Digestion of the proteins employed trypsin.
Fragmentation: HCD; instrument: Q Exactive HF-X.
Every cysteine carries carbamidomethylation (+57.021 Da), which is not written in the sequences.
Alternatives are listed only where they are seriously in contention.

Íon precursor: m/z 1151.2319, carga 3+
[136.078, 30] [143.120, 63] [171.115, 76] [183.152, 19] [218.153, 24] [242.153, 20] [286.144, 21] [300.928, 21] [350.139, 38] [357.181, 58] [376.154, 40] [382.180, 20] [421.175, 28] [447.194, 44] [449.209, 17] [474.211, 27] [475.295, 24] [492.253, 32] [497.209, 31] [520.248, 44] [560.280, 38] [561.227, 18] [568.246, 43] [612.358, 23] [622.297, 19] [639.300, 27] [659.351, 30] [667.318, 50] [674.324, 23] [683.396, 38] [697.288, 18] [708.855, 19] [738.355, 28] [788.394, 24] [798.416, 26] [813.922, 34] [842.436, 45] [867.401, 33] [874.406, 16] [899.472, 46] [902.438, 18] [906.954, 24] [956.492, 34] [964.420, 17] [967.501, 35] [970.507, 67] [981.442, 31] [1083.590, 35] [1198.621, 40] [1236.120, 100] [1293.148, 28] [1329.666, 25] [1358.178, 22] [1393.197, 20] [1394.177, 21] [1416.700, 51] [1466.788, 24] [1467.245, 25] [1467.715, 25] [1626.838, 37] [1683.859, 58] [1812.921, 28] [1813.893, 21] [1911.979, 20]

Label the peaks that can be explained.
1236.120: y24^2, 171.115: b2, 970.507: y10, 143.120: a2, 1683.859: y17, 357.181: b4, 1416.700: y14, 667.318: b6, 899.472: y9, 842.436: y17^2, 520.248: b5, 447.194: int(PYDA), 1198.621: y12, 376.154: int(PYD), 560.280: int(PYDAI), 350.139: int(ADY), 683.396: y7, 1626.838: y16, 1083.590: y11, 956.492: y19^2, 813.922: y16^2, 867.401: b8, 492.253: a5, 497.209: int(ADYF), 981.442: b9, 136.078: imm. Y, 659.351: int(PYDAIV), 738.355: b7, 1812.921: y18, 1293.148: y25^2, 798.416: y8, 1329.666: y13, 218.153: y2, 475.295: y5, 906.954: y18^2, 612.358: y6, 286.144: int(VAD), 382.180: int(YFA), 242.153: b3, 1393.197: y27^2, 1911.979: y19, 708.855: y14^2, 964.420: b9-NH3, 449.209: int(VADY)

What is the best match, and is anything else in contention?
AVADYFAENPYDAIVEGPISMDIATDAHSAVAK 0.99

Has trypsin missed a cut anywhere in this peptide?
Zero.

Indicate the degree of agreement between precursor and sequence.
Calc. m/z 1151.2169, error +13.0 ppm.

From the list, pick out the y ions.
y2, y5, y6, y7, y8, y9, y10, y11, y12, y13, y14, y16, y17, y18, y19, y24, y25 and y27.